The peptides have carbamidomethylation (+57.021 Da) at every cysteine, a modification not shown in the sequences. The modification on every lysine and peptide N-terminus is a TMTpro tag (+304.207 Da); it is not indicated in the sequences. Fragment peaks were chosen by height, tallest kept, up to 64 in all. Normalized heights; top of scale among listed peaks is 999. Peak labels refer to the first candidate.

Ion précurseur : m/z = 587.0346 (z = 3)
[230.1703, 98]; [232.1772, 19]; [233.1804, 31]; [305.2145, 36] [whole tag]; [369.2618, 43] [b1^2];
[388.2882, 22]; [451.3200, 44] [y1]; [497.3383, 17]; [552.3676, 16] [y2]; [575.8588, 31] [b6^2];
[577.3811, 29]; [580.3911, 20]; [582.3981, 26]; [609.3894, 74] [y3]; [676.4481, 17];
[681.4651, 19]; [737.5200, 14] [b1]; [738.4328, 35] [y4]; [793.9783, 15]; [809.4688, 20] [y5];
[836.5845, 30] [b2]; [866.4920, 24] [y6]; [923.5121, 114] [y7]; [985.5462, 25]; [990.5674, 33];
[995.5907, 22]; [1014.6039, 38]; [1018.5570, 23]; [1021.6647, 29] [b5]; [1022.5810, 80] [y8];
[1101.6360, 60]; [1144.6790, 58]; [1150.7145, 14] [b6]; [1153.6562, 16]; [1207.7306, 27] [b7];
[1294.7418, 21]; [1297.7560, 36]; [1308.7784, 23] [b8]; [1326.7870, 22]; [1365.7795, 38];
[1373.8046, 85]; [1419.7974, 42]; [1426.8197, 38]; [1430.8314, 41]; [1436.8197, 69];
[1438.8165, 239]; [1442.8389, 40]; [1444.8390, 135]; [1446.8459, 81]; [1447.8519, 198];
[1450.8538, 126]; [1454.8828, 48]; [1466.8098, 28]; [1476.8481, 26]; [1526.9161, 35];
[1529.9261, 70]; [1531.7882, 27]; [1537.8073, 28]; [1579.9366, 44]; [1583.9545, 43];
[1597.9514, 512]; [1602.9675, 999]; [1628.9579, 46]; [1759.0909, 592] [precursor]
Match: KVGGAEGTK, probability 0.90
Modified residues: only the fixed ones; Elemental formula: C59[13C]21H138N14[15N]6O22; Monoisotopic mass: 1758.0821 Da; Intensity explained: 25%; Cleavages seen: 8 of 8; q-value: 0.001; Observed mass: 1758.082 Da; Termini: one end was not made by the enzyme

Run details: Sample origin: Rattus norvegicus. Sample details: material: hippocampus; time: young adult (8 weeks old at start); tmt mix: ethanol gavage and water gavage rats; fraction: 12. The digest was prepared with trypsin. MS instrument: Q Exactive HF.